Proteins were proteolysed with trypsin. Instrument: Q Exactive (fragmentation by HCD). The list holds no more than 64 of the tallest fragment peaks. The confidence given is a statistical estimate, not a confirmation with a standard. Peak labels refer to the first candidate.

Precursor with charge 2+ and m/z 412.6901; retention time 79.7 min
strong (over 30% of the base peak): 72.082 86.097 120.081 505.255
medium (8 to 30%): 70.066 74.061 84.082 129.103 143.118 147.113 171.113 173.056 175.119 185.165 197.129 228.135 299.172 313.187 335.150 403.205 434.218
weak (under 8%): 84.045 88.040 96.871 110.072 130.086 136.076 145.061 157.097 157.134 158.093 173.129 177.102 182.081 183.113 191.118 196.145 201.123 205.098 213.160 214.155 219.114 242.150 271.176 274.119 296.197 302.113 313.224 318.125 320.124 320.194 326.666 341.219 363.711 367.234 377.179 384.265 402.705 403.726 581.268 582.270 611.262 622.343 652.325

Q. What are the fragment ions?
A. {"y1": 175.119, "y2": 335.150, "y3": 434.218, "y4": 505.255, "y5": 652.325, "y5^2+": 326.666, "b2": 173.056, "b3": 320.124, "y1-NH3": 158.093, "y2-NH3": 318.125, "b3-H2O": 302.113, "a1": 88.040, "a2": 145.061, "internal AV-CO": 143.118, "internal AV": 171.113, "internal GF-CO": 177.102, "internal FA-CO": 191.118, "internal GF": 205.098, "internal FA": 219.114, "immonium V": 72.082, "immonium F": 120.081}

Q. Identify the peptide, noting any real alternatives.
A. {"DGFAVC(+57.02)R": 0.98}